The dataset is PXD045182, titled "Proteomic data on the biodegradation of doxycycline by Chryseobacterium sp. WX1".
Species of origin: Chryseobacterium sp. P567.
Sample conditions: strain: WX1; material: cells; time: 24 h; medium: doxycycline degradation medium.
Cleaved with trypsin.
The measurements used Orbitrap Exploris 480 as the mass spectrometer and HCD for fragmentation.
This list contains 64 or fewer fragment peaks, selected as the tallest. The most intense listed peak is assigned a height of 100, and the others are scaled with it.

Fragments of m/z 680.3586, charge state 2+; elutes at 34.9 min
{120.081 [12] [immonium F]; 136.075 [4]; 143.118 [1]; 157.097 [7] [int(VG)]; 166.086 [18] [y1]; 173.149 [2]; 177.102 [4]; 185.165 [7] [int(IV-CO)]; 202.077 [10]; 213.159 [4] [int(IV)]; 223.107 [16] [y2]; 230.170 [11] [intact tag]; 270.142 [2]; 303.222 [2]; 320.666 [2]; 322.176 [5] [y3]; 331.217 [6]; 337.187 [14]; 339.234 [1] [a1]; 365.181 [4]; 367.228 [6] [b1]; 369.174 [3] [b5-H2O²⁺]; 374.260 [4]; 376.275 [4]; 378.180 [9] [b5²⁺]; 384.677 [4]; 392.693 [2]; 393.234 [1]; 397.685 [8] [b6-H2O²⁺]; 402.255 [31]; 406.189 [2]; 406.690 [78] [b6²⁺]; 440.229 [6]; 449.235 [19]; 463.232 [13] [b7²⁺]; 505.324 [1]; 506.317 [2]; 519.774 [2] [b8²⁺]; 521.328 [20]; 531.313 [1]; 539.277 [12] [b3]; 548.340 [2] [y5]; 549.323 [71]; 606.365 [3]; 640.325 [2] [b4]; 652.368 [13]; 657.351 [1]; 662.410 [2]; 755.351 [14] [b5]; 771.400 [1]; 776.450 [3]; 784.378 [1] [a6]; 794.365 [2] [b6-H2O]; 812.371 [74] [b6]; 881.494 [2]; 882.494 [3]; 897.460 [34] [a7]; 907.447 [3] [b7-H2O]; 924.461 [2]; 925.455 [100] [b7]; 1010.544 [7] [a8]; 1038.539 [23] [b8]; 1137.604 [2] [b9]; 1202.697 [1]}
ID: [TMT6plex]-HGDTDGLIVGF
Certainty: high
Modifications: a TMT 6/10/11-plex tag on the N-terminus | Molecular formula: C58[13C]4H95N14[15N]O19 | Error: -0.5 ppm | Explained intensity: 65% | Backbone bonds with an ion: 9 of 10 | Measured neutral mass: 1358.703 Da | Specificity: one end was not made by the enzyme